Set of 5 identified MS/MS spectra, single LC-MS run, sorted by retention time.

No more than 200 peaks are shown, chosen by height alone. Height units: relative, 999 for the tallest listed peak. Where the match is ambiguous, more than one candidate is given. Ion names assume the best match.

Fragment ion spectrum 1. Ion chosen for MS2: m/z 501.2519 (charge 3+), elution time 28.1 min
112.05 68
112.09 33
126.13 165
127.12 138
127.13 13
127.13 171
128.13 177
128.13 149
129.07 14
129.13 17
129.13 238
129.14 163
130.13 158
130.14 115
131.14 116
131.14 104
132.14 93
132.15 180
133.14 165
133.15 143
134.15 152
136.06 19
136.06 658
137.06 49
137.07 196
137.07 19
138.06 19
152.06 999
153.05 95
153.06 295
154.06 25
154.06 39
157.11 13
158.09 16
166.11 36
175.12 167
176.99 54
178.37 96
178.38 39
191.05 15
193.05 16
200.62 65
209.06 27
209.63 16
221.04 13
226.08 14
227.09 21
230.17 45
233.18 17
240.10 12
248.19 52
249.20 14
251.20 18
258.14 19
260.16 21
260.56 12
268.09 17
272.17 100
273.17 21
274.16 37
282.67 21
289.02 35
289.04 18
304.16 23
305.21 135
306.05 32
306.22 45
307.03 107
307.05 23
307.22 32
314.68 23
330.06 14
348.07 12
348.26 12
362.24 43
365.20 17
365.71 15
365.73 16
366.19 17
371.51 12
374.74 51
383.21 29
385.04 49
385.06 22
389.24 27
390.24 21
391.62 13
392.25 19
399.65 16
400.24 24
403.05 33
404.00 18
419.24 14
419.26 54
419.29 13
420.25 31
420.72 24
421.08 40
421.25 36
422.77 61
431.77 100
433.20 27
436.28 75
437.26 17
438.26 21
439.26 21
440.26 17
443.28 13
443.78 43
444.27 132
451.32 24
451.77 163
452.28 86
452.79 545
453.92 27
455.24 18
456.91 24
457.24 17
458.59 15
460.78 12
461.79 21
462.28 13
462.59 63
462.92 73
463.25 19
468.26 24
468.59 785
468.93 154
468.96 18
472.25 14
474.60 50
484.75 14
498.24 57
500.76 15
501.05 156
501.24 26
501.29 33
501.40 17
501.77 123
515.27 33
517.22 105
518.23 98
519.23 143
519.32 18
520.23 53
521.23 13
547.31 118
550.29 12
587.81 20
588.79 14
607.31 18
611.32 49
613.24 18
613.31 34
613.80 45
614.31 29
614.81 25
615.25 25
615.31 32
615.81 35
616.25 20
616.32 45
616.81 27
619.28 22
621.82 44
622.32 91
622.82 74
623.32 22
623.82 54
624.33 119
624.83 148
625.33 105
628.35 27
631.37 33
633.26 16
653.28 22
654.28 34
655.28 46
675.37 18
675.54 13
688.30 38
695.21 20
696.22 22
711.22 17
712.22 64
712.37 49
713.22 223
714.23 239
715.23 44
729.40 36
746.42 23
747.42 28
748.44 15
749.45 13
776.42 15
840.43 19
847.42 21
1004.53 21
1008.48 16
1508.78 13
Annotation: imm(R-NH3) 112.09; tag reporter 126.13; tag reporter 127.12; tag reporter 127.13; tag reporter 127.13; tag reporter 128.13; tag reporter 128.13; tag reporter 129.13; tag reporter 129.13; tag reporter 129.14; tag reporter 130.13; tag reporter 130.14; tag reporter 131.14; tag reporter 131.14; tag reporter 132.14; tag reporter 132.15; tag reporter 133.14; tag reporter 133.15; tag reporter 134.15; y1-H2O 157.11; y1-NH3 158.09; y2++ 166.11; y1 175.12; y3-H3PO4++ 200.62; y4-H3PO4++ 258.14; cleaved tag 305.21; cleaved tag 13C 306.22; y5-H3PO4++ 314.68; b1 362.24; y6-H3PO4++ 365.20; y3-H3PO4 400.24; b2 419.26; precursor-H3PO4+++ 468.59; precursor-H3PO4+++ 13C 468.93; y4-H3PO4 515.27; a3 519.32; b3 547.31; y4 613.24; y5-H3PO4 628.35; b4 675.37; y6-H3PO4 729.40; b5 776.42; b7 1004.53
Leading candidate: [TMTpro]-GGQQTLDS[Phospho]RR
Posterior probability: 99%
Modified residues: a TMTpro tag on the N-terminus and phosphorylation on S8
Error: -2.1 ppm
Share of listed intensity explained: 33%

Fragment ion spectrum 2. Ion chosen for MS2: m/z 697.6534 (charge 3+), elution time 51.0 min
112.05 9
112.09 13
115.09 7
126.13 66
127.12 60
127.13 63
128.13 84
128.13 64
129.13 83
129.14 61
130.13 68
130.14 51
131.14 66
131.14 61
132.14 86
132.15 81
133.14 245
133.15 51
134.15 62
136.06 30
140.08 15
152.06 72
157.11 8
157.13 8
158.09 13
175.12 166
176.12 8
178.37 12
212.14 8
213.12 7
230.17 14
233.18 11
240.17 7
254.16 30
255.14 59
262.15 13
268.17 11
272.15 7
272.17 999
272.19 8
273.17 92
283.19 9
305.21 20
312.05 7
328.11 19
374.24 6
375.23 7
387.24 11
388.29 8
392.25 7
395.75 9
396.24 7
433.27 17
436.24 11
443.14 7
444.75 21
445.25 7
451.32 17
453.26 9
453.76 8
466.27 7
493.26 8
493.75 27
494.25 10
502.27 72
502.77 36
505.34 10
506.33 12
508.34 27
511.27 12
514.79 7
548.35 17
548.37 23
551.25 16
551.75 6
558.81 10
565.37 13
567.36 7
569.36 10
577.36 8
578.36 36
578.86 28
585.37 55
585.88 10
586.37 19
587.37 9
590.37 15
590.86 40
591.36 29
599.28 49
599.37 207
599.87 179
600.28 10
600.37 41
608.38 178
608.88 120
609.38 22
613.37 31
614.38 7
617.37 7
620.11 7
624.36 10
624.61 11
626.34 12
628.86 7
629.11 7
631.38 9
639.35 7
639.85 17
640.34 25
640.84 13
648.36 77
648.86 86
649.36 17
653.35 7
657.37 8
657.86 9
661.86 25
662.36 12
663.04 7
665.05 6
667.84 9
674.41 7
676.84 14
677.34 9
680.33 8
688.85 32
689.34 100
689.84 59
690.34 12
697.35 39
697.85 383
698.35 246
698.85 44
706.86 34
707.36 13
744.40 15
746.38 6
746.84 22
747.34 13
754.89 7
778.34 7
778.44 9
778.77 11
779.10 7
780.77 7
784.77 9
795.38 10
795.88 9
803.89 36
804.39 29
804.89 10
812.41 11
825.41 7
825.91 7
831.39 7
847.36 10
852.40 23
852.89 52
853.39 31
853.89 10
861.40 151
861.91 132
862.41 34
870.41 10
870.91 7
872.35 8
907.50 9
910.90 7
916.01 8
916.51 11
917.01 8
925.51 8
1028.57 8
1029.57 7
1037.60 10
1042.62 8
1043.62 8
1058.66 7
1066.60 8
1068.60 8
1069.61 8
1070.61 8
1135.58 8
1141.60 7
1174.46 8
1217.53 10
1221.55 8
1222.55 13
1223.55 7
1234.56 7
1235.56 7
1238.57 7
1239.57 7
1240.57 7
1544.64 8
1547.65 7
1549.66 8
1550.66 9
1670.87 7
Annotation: imm(R-NH3) 112.09; tag reporter 126.13; tag reporter 127.12; tag reporter 127.13; tag reporter 128.13; tag reporter 128.13; tag reporter 129.13; tag reporter 129.14; tag reporter 130.13; tag reporter 130.14; tag reporter 131.14; tag reporter 131.14; tag reporter 132.14; tag reporter 132.15; tag reporter 133.14; tag reporter 133.15; tag reporter 134.15; y1-H2O 157.11; y1-NH3 158.09; y1 175.12; y1 13C 176.12; y2-H2O 254.16; y2-NH3 255.14; y2 272.17; y2 13C 273.17; cleaved tag 305.21; internal DPD 328.11; b4-H3PO4++ 387.24; b1 392.25; internal DPDD 443.14; b5-H3PO4++ 444.75; b5-H3PO4++ 13C 445.25; b6-H3PO4++ 502.27; b6-H3PO4++ 13C 502.77; b2 548.35; b6++ 551.25; b6++ 13C 551.75; b7-H3PO4++ 558.81; y5 599.28; y5 13C 600.28; b3-H3PO4 617.37; b8-H3PO4++ 640.34; b8-H3PO4++ 13C 640.84; b10-H3PO4++ 746.38; b9++ 746.84; b9++ 13C 747.34; b11-H3PO4++ 803.89; b11-H3PO4++ 13C 804.39; b11-H3PO4++ 13C2 804.89; b12-H3PO4++ 861.40; b12-H3PO4++ 13C 861.91; b12-H3PO4++ 13C2 862.41
Leading candidate: [TMTpro]-SRS[Phospho]RDDLYDPDDPR
Posterior probability: 90%
Also possible: [TMTpro]-S[Phospho]RSRDDLYDPDDPR - 5%
Too few site-determining ions to place the modification firmly.
Modified residues: a TMTpro tag on the N-terminus and phosphorylation on S3
Error: -0.3 ppm
Share of listed intensity explained: 50%

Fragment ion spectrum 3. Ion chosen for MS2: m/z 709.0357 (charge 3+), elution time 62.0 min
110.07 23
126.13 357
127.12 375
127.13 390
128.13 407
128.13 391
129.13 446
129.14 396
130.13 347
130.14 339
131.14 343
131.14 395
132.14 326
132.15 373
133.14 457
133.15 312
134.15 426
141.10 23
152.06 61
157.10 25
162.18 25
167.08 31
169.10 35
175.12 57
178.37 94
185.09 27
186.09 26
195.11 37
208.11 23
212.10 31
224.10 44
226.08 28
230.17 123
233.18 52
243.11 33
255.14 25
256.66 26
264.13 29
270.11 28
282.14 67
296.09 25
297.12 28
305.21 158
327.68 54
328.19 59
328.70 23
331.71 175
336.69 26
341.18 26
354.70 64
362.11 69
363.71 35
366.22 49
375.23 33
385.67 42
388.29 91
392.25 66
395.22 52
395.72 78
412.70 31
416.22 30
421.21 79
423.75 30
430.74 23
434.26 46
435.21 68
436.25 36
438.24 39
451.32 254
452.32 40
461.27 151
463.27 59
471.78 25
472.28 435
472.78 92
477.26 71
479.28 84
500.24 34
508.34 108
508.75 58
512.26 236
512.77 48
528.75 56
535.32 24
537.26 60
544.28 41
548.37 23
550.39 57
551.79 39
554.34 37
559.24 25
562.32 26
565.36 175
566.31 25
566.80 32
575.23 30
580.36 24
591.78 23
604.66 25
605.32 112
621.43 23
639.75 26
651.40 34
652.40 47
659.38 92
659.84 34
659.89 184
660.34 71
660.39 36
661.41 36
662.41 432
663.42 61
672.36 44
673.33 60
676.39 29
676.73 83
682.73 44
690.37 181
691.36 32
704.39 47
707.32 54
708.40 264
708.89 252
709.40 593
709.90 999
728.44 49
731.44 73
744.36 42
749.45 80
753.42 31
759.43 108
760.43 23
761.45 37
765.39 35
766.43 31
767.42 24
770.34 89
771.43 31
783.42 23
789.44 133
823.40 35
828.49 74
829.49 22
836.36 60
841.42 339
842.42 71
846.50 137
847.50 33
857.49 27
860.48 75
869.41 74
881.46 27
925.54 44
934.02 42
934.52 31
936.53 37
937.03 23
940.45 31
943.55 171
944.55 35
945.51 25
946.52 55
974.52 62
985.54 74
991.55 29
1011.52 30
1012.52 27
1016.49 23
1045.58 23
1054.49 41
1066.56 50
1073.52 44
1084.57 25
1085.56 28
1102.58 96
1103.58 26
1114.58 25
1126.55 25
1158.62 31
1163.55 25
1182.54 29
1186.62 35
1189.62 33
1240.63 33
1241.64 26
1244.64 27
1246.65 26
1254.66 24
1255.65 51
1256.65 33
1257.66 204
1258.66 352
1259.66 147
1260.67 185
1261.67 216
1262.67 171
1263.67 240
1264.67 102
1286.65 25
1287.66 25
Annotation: tag reporter 126.13; tag reporter 127.12; tag reporter 127.13; tag reporter 128.13; tag reporter 128.13; tag reporter 129.13; tag reporter 129.14; tag reporter 130.13; tag reporter 130.14; tag reporter 131.14; tag reporter 131.14; tag reporter 132.14; tag reporter 132.15; tag reporter 133.14; tag reporter 133.15; tag reporter 134.15; internal PGG 212.10; cleaved tag 305.21; y4++ 331.71; internal PPS[Phospho] 362.11; y5-H3PO4++ 366.22; b1 392.25; y1 451.32; y1 13C 452.32; b2-H2O 461.27; y7-H3PO4++ 463.27; b2 479.28; y2 508.34; y7++ 512.26; y7++ 13C 512.77; y3 565.36; y4 662.41; y4 13C 663.42; b4-H2O 672.36; b4 690.37; y5-H3PO4 731.44; a5 761.45; b5-H2O 771.43; b5 789.44; y6-H3PO4 828.49; y6-H3PO4 13C 829.49; b6 860.48; y7-H3PO4 925.54; b7 974.52; b8-H2O 1084.57; b8-NH3 1085.56; b8 1102.58; b8 13C 1103.58
Leading candidate: [TMTpro]-SSPNVANQPPS[Phospho]PGGK[TMTpro]
Posterior probability: 99%
Modified residues: a TMTpro tag on the N-terminus, phosphorylation on S11 and a TMTpro tag on K15
Error: -0.4 ppm
Share of listed intensity explained: 47%
Probably co-isolated: [TMTpro]-EQEIAAVQAR, 2+, precursor 709.90. Ions: y1 175.12; b2 562.32; b3 691.36; y7 728.44; y8 857.49; b6 946.52; y9 985.54; b7 1045.58

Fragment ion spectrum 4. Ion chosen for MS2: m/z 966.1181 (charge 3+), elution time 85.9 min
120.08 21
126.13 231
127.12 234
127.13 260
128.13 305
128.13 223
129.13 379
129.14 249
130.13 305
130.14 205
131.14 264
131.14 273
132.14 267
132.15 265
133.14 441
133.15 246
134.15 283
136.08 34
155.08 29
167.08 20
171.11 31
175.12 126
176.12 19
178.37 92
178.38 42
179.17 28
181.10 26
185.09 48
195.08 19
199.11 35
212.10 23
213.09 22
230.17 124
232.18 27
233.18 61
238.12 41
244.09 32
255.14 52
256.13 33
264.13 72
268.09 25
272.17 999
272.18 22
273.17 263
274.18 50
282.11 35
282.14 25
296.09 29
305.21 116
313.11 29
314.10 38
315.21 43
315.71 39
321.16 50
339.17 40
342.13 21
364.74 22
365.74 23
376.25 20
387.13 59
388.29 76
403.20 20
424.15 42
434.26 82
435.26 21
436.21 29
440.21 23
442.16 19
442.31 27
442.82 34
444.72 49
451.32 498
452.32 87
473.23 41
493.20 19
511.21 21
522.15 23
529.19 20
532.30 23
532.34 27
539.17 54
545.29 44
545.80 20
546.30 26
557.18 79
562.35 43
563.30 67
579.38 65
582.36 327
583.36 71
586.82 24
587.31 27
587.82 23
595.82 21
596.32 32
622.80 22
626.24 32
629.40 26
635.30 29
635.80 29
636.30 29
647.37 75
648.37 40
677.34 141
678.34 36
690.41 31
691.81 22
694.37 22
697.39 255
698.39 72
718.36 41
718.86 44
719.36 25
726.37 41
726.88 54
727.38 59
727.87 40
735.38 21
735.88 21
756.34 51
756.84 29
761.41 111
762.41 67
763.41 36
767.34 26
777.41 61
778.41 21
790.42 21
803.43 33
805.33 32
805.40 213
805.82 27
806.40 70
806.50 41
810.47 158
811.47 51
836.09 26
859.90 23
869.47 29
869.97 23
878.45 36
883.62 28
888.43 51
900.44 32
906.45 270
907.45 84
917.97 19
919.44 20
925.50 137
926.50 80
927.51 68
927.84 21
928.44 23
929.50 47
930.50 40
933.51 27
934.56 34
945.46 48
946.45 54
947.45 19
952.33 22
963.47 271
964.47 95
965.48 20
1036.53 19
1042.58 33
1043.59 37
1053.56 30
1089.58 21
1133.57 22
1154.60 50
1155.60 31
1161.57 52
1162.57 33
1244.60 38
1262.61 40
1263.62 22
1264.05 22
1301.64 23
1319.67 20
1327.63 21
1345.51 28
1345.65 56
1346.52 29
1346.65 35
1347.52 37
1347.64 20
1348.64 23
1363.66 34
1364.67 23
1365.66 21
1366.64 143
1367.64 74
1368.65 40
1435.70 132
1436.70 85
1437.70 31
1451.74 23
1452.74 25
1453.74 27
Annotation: tag reporter 126.13; tag reporter 127.12; tag reporter 127.13; tag reporter 128.13; tag reporter 128.13; tag reporter 129.13; tag reporter 129.14; tag reporter 130.13; tag reporter 130.14; tag reporter 131.14; tag reporter 131.14; tag reporter 132.14; tag reporter 132.15; tag reporter 133.14; tag reporter 133.15; tag reporter 134.15; internal GP 155.08; internal PT-CO 171.11; internal PT-H2O 181.10; internal PT 199.11; internal TGP-H2O 238.12; internal EN 244.09; internal TGP 256.13; cleaved tag 305.21; b1 434.26; b1 13C 435.26; y1 451.32; y1 13C 452.32; b2 563.30; y2 582.36; y2 13C 583.36; b3 677.34; b3 13C 678.34; y3 697.39; y3 13C 698.39; y10-H3PO4++ 718.36; y10-H3PO4++ 13C 718.86; y10-H3PO4++ 13C2 719.36; y10++ 767.34; a4 777.41; a4 13C 778.41; b4 805.40; b4 13C 806.40; y4 810.47; y4 13C 811.47; a5 878.45; b5-H2O 888.43; b5 906.45; b5 13C 907.45; y5 925.50; y5 13C 926.50; y5 13C2 927.51; b6-H2O 945.46; b6-NH3 946.45; b6-NH3 13C 947.45; b6 963.47; b6 13C 964.47; b6 13C2 965.48; y6-NH3 1036.53; y6 1053.56; a8 1133.57; y7 1154.60; y7 13C 1155.60; b8 1161.57; b8 13C 1162.57; b9-H2O 1244.60; b9 1262.61; b9 13C 1263.62; b10-H2O 1345.65; b10-H2O 13C 1346.65; b10 1363.66; b10 13C 1364.67; y10-H3PO4 1435.70; y10-H3PO4 13C 1436.70; y10-H3PO4 13C2 1437.70
Leading candidate: [TMTpro]-EENQTGPTTTPS[Phospho]DTQDLDMK[TMTpro]
Posterior probability: 95%
Modified residues: a TMTpro tag on the N-terminus, phosphorylation on S12 and a TMTpro tag on K20
Error: -0.6 ppm
Share of listed intensity explained: 61%

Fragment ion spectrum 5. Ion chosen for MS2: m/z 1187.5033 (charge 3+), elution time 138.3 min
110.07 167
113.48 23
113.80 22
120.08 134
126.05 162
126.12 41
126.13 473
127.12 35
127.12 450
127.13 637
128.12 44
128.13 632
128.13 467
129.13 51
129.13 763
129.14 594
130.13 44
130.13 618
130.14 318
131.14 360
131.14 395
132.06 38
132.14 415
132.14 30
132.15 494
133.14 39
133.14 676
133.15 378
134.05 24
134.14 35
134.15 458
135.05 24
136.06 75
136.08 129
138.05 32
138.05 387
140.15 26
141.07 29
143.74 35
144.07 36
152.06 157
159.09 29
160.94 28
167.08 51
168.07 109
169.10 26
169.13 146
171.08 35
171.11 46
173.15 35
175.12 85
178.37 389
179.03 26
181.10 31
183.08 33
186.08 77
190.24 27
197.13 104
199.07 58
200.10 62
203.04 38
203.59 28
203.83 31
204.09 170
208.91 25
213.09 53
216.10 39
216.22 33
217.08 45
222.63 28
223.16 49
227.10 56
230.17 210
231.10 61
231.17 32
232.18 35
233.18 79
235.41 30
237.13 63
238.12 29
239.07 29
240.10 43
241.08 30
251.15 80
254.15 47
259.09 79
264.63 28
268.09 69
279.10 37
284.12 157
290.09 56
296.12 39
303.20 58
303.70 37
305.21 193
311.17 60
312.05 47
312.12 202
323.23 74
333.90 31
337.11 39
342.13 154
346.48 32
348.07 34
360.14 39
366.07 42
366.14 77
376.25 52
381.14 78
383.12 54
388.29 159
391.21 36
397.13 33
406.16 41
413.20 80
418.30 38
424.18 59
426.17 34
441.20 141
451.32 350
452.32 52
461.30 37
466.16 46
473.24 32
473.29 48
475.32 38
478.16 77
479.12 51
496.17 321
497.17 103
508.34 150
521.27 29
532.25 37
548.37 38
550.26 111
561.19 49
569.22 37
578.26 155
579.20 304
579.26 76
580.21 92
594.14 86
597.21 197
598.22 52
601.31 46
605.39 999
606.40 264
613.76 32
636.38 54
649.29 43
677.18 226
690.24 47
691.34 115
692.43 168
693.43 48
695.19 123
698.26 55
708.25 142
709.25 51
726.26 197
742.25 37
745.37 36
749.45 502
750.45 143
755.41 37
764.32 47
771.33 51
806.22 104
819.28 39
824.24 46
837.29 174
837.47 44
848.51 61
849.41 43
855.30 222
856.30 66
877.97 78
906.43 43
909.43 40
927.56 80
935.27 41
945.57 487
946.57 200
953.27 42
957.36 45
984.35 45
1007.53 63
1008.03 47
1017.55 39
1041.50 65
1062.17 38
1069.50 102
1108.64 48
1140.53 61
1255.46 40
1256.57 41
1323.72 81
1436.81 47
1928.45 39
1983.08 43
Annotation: imm(H) 110.07; imm(F) 120.08; tag reporter 126.12; tag reporter 126.13; tag reporter 127.12; tag reporter 127.12; tag reporter 127.13; tag reporter 128.12; tag reporter 128.13; tag reporter 128.13; tag reporter 129.13; tag reporter 129.13; tag reporter 129.14; tag reporter 130.13; tag reporter 130.13; tag reporter 130.14; tag reporter 131.14; tag reporter 131.14; tag reporter 132.14; tag reporter 132.14; tag reporter 132.15; tag reporter 133.14; tag reporter 133.14; tag reporter 133.15; tag reporter 134.14; tag reporter 134.15; imm(Y) 136.08; b2-H3PO4 183.08; internal GTG 216.10; internal PVG 254.15; internal DAP 284.12; y3++ 303.20; y3++ 13C 303.70; cleaved tag 305.21; b3-H3PO4 312.12; internal PED 342.13; internal TEE 360.14; internal EEF 406.16; internal FYD 426.17; internal PEDV 441.20; y1 451.32; y1 13C 452.32; y7++ 473.29; b4-H3PO4 479.12; y2 508.34; internal EEFY 569.22; internal PEDVH 578.26; internal PEDVH 13C 579.26; b5-H3PO4 594.14; y3 605.39; y3 13C 606.40; internal PEDVHL 691.34; y4 692.43; y4 13C 693.43; b6-H3PO4 695.19; y5 749.45; y5 13C 750.45; b7-H3PO4 824.24; y6 848.51; y7-H2O 927.56; y7 945.57; y7 13C 946.57; b8-H3PO4 953.27; y17++ 1007.53; y17++ 13C 1008.03; y8 1108.64; y11 1323.72; y12 1436.81
Leading candidate: [Acetyl]-AS[Phospho]ES[Phospho]DTEEFYDAPEDVHLGTGYPVGSPGK[TMTpro]
Posterior probability: 90%
Also possible: [Acetyl]-AS[Phospho]ESDT[Phospho]EEFYDAPEDVHLGTGYPVGSPGK[TMTpro] - 10%
Too few site-determining ions to place the modification firmly.
Modified residues: acetylation on the N-terminus, phosphorylation on S2, phosphorylation on S4 and a TMTpro tag on K29
Error: -1.0 ppm
Share of listed intensity explained: 61%

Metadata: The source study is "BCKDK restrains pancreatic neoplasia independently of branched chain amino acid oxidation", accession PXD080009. The sample is from Mus musculus. Mouse pancreas tissue from a KRAS G12D PanIN model was analysed to study the role of BCKDK and BCKDH complex loss in pancreatic neoplasia. Phosphopeptides were enriched and quantified with TMT 16-plex labelling. Enzyme: trypsin. How were the spectra acquired? On Orbitrap Fusion Lumos, using HCD.